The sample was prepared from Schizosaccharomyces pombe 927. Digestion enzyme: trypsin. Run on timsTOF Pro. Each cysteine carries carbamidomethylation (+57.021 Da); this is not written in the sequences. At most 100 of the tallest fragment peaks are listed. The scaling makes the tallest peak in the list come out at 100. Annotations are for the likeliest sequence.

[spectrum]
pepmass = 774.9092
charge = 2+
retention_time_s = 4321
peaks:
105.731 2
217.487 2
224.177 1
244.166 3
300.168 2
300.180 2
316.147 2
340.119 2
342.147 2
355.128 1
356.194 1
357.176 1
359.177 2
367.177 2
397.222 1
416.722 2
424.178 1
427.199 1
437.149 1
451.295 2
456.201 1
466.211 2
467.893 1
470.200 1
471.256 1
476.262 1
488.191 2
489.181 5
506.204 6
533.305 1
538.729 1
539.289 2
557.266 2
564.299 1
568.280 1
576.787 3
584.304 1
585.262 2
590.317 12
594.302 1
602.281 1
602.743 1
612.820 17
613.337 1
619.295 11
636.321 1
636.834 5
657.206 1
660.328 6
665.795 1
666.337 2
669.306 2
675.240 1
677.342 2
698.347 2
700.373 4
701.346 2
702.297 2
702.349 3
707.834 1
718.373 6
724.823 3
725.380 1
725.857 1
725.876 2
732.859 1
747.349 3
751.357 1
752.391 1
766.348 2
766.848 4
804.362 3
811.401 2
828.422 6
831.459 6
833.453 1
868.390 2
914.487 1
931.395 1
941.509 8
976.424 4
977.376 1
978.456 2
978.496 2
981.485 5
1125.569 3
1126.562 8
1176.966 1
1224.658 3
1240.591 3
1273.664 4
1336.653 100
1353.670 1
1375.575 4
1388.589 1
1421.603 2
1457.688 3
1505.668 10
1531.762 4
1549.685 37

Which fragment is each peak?
356.194: int(IQGG) | 359.177: int(PNF) | 476.262: y4 | 533.305: y5 | 590.317: y6 | 619.295: int(PNFM(+15.99)I) | 660.328: y12-17^2 | 700.373: y7-18 | 701.346: b6-17 | 718.373: b6 | 725.380: y13^2 | 725.876: y13^2 isotope | 831.459: b7 | 941.509: b8-18 | 978.496: y9 | 1125.569: y10 | 1336.653: y12

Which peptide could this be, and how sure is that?
VIPNFM(+15.99)IQGGDITK
Conf.: 99%

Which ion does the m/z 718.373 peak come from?
mz=718.373; ion=b6; description=the first 6 residues (VIPNFM), charge 1+

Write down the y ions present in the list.
y4, y5, y6, y9, y10, y12 and y13.

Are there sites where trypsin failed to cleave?
The peptide contains none.

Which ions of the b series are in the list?
b6 and b7.